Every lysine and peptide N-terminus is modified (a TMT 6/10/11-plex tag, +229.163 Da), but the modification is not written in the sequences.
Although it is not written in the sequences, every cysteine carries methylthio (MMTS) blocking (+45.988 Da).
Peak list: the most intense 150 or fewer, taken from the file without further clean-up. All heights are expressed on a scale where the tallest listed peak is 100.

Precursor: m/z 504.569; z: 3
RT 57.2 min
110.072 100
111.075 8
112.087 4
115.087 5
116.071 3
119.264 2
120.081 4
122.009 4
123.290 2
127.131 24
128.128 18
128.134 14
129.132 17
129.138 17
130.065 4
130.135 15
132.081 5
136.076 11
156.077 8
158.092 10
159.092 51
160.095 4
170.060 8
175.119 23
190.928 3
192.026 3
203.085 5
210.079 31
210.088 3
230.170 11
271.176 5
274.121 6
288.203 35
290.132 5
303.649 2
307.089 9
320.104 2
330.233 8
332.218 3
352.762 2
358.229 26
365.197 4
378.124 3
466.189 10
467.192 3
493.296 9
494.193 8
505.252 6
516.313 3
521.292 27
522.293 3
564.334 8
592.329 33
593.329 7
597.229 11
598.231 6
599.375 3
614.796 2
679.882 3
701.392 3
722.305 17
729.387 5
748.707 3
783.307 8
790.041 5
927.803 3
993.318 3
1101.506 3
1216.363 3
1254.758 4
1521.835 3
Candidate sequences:
1. QYAHWMAACR [99%]
Modifications: only the fixed ones
Calculated monoisotopic mass: 1510.6835 Da
Bond coverage: 7 of 9
Protein match: FERM domain containing kindlin 2 (FERMT2, A0A5F9C207)
Protein's organism: Oryctolagus cuniculus
Observed mass: 1510.685 Da
Fragment assignments: 110.072 immonium H, 111.075 immonium H 13C, 112.087 immonium R-NH3, 127.131 reporter ion, 128.128 reporter ion, 128.134 reporter ion, 129.132 reporter ion, 129.138 reporter ion, 130.135 reporter ion, 136.076 immonium Y, 158.092 y1-NH3, 159.092 immonium W, 160.095 immonium W 13C, 175.119 y1, 203.085 int. MA, 230.170 cleaved tag, 274.121 int. MAA, 307.089 y2-NH3, 330.233 a1, 358.229 b1, 365.197 b4^2+, 378.124 y3-NH3, 466.189 y4, 467.192 y4 13C, 493.296 a2, 521.292 b2, 522.293 b2 13C, 564.334 a3, 592.329 b3, 593.329 b3 13C, 597.229 y5, 598.231 y5 13C, 701.392 a4, 729.387 b4, 783.307 y6

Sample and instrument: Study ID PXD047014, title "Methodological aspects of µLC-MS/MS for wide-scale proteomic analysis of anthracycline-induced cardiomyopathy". Source organism: Oryctolagus cuniculus. Sample conditions: strain: New Zealand White; material: left ventricular myocardium; tmt channels: daunorubicin-treated and saline control, 3 animals each. Proteins were cut into peptides with trypsin. The measurements used Q Exactive as the mass spectrometer and HCD for fragmentation.